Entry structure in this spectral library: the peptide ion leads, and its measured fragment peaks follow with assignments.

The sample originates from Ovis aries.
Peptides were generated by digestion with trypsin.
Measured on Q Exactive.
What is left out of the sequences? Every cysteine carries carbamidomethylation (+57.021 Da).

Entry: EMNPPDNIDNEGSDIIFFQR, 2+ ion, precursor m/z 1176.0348
167.082 4
168.065 7
175.120 17 y1
177.172 2
183.150 3
186.076 3
199.108 2
204.087 15
211.142 2
216.100 2
217.081 2
228.021 2
230.114 3
233.097 2 a2
233.127 3
234.146 3
239.114 3
242.151 3
261.090 2 b2
266.119 2
272.290 2
274.092 3
298.143 3
303.178 4 y2
310.141 4 PPD internal
327.168 2
392.412 2
416.528 2
424.179 7
450.246 8 y3
475.222 3
537.261 4
541.296 2
555.361 5
579.309 3
597.315 17 y4
652.292 5 PPDNID internal
710.399 5 y5
814.438 4
815.424 3
823.482 15 y6
927.472 3
980.477 5
980.965 5
990.954 3
1080.582 6
1082.560 23 y9
1105.560 3
1195.587 4
1274.692 13
1275.676 5
1325.643 29 y11
1438.706 5
1440.672 21 y12
1554.755 5
1555.806 4
1878.842 6
1976.942 100 y17
Estimated confidence: secure

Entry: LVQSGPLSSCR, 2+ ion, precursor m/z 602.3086
84.045 14 imm(Q-NH3)
84.082 29
86.097 100 imm(L/I)
87.056 4
97.714 4
101.072 22 imm(Q)
101.108 4
102.055 10
104.053 4
110.072 17
120.081 14
129.102 47
130.087 17
136.076 34
141.102 5
147.113 32
155.082 5
171.113 4
175.119 48 y1
183.113 11
185.165 19 a2
196.144 10
197.128 4
199.072 5
199.180 6
201.124 6
213.160 5 b2
215.138 4
218.150 4
226.156 4
228.134 18
230.078 4
240.097 4
240.134 4
242.151 4
244.165 24
257.161 5
258.108 4
258.145 5
274.189 4
275.172 4
289.187 6
315.170 10
341.147 4
369.179 4
422.181 5 y3
455.150 4
499.284 7
501.271 4
509.214 15 y4
584.305 7
618.216 4
719.361 7 y6
776.377 5 y7
778.383 4
813.421 8
863.408 24 y8
874.260 5
957.485 6
973.452 20 y9-H2O
976.454 5
991.462 7 y9
1101.461 5
1171.632 6
Estimated confidence: secure

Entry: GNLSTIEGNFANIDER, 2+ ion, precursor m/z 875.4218
126.055 9
129.102 19
133.043 6
136.076 30
138.055 12
143.118 20
147.113 9
155.081 6
171.113 18
172.072 25 b2
175.119 36 y1
199.107 7
201.123 7 LS internal
204.087 10
227.103 8
231.113 6
240.134 11
276.134 7
283.176 12
284.159 6
286.141 8
304.161 61 y2
317.175 7
326.172 7
353.217 6
355.161 6 b4-NH3
399.197 8
419.188 6 y3
445.254 20
447.190 6
455.226 6 b5-H2O
505.264 9
569.304 18
592.293 18
646.312 12 y5
688.332 8
705.379 11
717.357 18 y6
745.358 27
759.329 13
803.751 15
836.421 21
839.365 8
844.424 8
858.756 8
864.419 10 y7
865.403 10
933.458 17
978.458 14 y8
1035.485 100 y9
1061.506 9
1128.553 48
1146.529 13 y10-H2O
1147.516 17 y10-NH3
1164.524 92 y10
1224.557 9
1277.606 27 y11
1278.626 15
1378.635 8
1379.672 18
1455.737 16
1456.721 12
1465.700 15 y13
1466.674 15
Estimated confidence: secure